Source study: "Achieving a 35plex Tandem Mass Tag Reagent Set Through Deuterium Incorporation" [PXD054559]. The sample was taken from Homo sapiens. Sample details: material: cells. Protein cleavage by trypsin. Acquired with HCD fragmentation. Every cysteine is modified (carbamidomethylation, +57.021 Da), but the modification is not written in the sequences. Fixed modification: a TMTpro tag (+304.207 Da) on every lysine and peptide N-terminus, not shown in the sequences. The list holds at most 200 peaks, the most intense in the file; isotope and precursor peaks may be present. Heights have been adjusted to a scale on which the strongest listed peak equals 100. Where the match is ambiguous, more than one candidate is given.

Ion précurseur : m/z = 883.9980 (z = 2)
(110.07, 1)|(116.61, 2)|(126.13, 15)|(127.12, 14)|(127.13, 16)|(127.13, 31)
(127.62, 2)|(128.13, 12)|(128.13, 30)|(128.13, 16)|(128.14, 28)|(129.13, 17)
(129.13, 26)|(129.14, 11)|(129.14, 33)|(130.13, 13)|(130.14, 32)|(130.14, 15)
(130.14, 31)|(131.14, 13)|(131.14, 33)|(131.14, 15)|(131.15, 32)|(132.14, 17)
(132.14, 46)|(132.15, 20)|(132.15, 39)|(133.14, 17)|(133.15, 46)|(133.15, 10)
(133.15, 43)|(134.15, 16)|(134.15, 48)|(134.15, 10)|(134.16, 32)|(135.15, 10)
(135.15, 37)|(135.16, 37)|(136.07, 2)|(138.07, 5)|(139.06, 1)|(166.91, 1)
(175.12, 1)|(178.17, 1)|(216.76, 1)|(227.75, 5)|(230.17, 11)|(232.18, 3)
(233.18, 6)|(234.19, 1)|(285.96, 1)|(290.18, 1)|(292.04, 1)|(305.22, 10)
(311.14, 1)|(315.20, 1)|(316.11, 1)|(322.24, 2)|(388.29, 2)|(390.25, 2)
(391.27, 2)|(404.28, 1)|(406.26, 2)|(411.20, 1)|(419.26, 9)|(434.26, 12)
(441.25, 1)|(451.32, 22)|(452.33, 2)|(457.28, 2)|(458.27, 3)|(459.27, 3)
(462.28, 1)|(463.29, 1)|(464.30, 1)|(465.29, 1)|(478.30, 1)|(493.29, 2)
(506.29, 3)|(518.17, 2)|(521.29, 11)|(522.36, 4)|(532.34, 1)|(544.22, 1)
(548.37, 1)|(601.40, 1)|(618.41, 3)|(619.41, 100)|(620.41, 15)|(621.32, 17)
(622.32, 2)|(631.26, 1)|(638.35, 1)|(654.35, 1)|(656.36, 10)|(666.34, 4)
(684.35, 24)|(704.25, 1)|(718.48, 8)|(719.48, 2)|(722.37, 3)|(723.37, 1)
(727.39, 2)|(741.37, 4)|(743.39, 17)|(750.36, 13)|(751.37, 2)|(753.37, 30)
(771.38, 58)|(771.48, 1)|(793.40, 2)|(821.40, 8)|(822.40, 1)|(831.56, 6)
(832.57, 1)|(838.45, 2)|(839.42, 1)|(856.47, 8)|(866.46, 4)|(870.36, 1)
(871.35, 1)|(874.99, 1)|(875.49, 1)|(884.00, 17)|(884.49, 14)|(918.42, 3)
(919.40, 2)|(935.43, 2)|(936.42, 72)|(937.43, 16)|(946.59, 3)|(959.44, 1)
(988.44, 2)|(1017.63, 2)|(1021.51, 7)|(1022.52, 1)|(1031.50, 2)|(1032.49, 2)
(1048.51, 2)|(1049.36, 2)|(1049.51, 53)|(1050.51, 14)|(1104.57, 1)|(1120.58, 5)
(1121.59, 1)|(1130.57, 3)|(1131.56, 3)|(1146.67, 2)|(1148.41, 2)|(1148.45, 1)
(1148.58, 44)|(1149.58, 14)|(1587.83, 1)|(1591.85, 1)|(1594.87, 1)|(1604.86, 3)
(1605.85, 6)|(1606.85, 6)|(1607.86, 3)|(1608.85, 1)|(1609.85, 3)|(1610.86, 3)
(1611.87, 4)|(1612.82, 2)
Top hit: NSDEADLVPAK, 0.90
Modified residues: only the fixed ones
Formula: C64[13C]14H129N15[15N]4O26
Calculated mass: 1765.9707 Da
Matched intensity: 81%
Backbone bonds with an ion: 10 of 10
Protein: Chromobox protein homolog 1 (CBX1, P83916)
Residues: 140-150
Species: Homo sapiens
Peak labels: y1 at 451.32, y2 at 522.36, y3 at 619.41, y4 at 718.48, y5 at 831.56, y6 at 946.59, y7 at 1017.63, y8 at 1146.67, b1 at 419.26, b2 at 506.29, b3 at 621.32, b4 at 750.36, b5 at 821.40, b6 at 936.42, b7 at 1049.51, b8 at 1148.58, y3-H2O at 601.40, y6-NH3^2 at 465.29, b6-H2O at 918.42, b6-NH3 at 919.40, b7-H2O at 1031.50, b8-H2O at 1130.57, b8-NH3 at 1131.56, a1 at 391.27, a2 at 478.30, a4 at 722.37, a5 at 793.40, a7 at 1021.51, a8 at 1120.58, parent-H2O^2 at 874.99, parent^2 at 884.00, int DEA at 316.11, cleaved tag at 305.22, tag reporter at 126.13, tag reporter at 127.12, tag reporter at 127.13, tag reporter at 127.13, tag reporter at 128.13, tag reporter at 128.13, tag reporter at 128.13, tag reporter at 128.14, tag reporter at 129.13, tag reporter at 129.13, tag reporter at 129.14, tag reporter at 129.14, tag reporter at 130.13, tag reporter at 130.14, tag reporter at 130.14, tag reporter at 130.14, tag reporter at 131.14, tag reporter at 131.14, tag reporter at 131.14, tag reporter at 131.15, tag reporter at 132.14, tag reporter at 132.14, tag reporter at 132.15, tag reporter at 132.15, tag reporter at 133.14, tag reporter at 133.15, tag reporter at 133.15, tag reporter at 133.15, tag reporter at 134.15, tag reporter at 134.15, tag reporter at 134.15, tag reporter at 134.16, tag reporter at 135.15, tag reporter at 135.15, tag reporter at 135.16, y1+i at 452.33, y3+i at 620.41, b3+i at 622.32, y4+i at 719.48, a4+i at 723.37, b4+i at 751.37, b5+i at 822.40, y5+i at 832.57, parent-H2O^2+i at 875.49, parent^2+i at 884.49, b6+i at 937.43, a7+i at 1022.52, b7+i at 1050.51, a8+i at 1121.59, b8+i at 1149.58